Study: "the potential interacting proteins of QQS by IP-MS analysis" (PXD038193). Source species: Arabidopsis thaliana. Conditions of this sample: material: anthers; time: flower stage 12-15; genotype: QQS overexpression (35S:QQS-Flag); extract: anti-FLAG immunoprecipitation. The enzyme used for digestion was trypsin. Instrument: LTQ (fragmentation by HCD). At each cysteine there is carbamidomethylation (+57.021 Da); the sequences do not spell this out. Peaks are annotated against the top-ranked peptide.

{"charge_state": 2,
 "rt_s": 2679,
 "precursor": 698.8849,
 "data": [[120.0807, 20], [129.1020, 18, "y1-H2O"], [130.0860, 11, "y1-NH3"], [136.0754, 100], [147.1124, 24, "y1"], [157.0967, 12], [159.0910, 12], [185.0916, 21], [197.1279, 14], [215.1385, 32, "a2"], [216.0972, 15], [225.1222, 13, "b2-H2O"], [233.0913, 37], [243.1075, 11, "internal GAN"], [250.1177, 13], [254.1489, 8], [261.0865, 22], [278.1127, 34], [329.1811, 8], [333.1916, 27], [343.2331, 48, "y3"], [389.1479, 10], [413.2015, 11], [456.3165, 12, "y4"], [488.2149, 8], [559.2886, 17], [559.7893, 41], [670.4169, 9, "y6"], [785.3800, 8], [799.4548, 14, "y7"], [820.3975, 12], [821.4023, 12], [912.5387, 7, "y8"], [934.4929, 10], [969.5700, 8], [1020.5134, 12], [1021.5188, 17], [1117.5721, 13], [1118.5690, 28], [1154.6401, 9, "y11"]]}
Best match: ELGANLEVDIPVK
P(correct): 99%
Elemental formula: C62H105N15O21; Backbone bonds with an ion: 7 of 12; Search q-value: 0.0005; Precursor neutral mass: 1395.755 Da